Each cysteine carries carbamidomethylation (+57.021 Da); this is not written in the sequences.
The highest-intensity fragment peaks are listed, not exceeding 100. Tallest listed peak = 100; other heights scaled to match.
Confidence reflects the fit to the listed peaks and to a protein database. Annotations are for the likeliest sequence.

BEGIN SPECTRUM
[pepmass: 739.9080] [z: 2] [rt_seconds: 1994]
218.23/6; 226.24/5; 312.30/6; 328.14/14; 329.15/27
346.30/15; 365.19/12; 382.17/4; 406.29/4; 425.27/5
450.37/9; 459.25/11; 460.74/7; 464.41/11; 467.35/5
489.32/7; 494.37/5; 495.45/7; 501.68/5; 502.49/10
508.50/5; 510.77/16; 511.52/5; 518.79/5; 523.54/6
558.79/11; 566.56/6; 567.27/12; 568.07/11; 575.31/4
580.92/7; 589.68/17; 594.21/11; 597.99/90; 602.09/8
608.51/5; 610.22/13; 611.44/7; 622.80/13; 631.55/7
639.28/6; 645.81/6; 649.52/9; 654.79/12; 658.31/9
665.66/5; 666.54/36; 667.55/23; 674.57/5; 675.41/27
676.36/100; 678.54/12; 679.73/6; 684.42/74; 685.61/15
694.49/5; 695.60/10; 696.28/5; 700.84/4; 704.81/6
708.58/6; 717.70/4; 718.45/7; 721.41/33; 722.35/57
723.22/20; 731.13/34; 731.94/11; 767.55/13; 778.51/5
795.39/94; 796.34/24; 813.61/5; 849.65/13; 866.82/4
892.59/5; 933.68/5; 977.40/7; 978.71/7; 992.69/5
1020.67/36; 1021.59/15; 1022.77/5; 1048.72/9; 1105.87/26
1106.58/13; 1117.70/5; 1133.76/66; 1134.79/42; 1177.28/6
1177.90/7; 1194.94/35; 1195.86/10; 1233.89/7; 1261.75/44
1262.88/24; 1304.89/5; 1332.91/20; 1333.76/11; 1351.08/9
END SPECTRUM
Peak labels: 218.23 is y2 | 346.30 is y3 | 459.25 is y4 | 684.42 is y6 | 813.61 is y7 | 1194.94 is y10 | 597.99 is y10++ | 654.79 is y11++ | 382.17 is b4 | 666.54 is b6 | 795.39 is b7 | 892.59 is b8 | 1020.67 is b9 | 1133.76 is b10 | 1261.75 is b11 | 1332.91 is b12 | 1177.90 is y10-NH3 | 365.19 is b4-NH3 | 649.52 is b6-NH3 | 778.51 is b7-NH3 | 767.55 is a7 | 992.69 is a9 | 1233.89 is a11 | 1304.89 is a12 | 731.13 is p-H2O++ | 685.61 is y6 isotope | 796.34 is b7 isotope | 1021.59 is b9 isotope | 1134.79 is b10 isotope | 1195.86 is y10 isotope | 1262.88 is b11 isotope | 1333.76 is b12 isotope
Potential peptides: {"GNLPQREPQIQAK": "99%"}
Chemical formula: C63H107N21O20
Calculated monoisotopic mass: 1477.8001 Da
Species: Thermaerobacillus caldiproteolyticus
Precursor neutral mass: 1477.801 Da

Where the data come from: Origin (species): Thermaerobacillus caldiproteolyticus. Sample conditions: strain: 1A02591; material: culture supernatant (secretome); medium: casein medium (0.3% casein, 0.2% yeast extract, artificial seawater, pH 7.5); time: 12 h growth at 55°C; extract: TCA/acetone precipitated proteins, trypsin digest; genome: JAEILW000000000. For digestion, trypsin was used. Which instrument and fragmentation? LTQ Orbitrap Elite and CID. The fragment scans are low resolution (about ±0.5 m/z).